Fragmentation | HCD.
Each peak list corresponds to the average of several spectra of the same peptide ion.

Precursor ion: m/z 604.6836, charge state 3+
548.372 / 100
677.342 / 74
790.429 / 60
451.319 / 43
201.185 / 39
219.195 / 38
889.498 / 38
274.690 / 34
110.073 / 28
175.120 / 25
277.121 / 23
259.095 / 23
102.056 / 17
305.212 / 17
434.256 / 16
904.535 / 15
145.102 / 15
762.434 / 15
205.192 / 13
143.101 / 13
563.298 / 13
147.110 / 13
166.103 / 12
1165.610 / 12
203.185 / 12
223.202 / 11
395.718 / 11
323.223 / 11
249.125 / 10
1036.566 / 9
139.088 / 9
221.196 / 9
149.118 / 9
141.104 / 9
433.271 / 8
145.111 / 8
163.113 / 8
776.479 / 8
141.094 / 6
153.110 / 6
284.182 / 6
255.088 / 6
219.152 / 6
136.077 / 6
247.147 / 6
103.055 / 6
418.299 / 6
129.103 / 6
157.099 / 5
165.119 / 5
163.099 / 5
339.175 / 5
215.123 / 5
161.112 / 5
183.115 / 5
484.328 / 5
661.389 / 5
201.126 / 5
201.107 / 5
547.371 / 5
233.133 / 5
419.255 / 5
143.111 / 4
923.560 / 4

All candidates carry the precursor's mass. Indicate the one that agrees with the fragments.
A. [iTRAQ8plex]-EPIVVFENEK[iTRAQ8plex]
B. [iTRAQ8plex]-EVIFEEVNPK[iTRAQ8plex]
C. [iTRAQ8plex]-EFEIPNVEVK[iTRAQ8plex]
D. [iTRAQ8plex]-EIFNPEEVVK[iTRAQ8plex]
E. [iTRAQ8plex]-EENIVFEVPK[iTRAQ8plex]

[iTRAQ8plex]-EENIVFEVPK[iTRAQ8plex], listed as E. Totals of matched b and y ions: 2 for A, 4 for B, 2 for C, 2 for D and 12 for E.

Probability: 99%
Annotated peaks: imm. E at 102.06; internal-VF-CO at 219.15; internal-VF at 247.15; internal-FE-CO at 249.13; y2++ at 274.69; internal-FE at 277.12; intact tag at 305.21; b1+ at 434.26; y1+ at 451.32; y2+ at 548.37; b2+ at 563.30; b3+ at 677.34; a4+ at 762.43; y4+ at 776.48; b4+ at 790.43; b5+ at 889.50; y5+ at 923.56; b6+ at 1036.57; b7+ at 1165.61